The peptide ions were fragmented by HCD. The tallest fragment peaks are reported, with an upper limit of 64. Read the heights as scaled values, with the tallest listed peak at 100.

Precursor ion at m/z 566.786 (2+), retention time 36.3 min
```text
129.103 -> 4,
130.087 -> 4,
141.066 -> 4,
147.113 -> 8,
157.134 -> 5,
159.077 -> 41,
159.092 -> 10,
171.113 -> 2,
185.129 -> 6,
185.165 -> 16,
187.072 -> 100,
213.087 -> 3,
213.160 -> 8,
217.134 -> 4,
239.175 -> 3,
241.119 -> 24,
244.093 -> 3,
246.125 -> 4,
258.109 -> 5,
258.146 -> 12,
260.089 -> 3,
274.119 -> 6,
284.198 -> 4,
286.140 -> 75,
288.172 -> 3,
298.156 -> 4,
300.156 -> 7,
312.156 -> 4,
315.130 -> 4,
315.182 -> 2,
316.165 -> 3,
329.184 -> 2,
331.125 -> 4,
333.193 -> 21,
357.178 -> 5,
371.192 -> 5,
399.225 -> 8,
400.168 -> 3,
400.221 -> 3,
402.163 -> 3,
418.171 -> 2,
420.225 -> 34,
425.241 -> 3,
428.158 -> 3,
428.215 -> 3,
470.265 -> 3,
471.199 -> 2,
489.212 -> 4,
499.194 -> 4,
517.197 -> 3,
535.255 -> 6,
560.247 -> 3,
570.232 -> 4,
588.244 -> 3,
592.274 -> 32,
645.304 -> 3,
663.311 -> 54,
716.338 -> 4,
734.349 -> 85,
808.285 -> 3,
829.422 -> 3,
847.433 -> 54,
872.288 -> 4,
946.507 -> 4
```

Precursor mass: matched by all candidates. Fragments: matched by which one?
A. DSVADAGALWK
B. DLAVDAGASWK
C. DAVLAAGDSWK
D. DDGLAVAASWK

Result: C, DAVLAAGDSWK.

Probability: 99%
Matched peaks: y1 at 147.113, y2 at 333.193, y3 at 420.225, y4 at 535.255, y5 at 592.274, y6 at 663.311, y7 at 734.349, y8 at 847.433, y9 at 946.507, b2 at 187.072, b3 at 286.140, b4 at 399.225, b5 at 470.265, y1-H2O at 129.103, y1-NH3 at 130.087, y2-H2O at 315.182, y2-NH3 at 316.165, y6-H2O at 645.304, y7-H2O at 716.338, y8-H2O at 829.422, a2 at 159.077, a3 at 258.146, int. LA-CO at 157.134, int. AV at 171.113, int. LA at 185.129, int. VL-CO at 185.165, int. VL at 213.160, int. AGD at 244.093, int. SW-CO at 246.125, int. GDS at 260.089, int. SW at 274.119, int. AVL at 284.198, int. AAGD at 315.130, int. AGDS at 331.125, immonium W at 159.092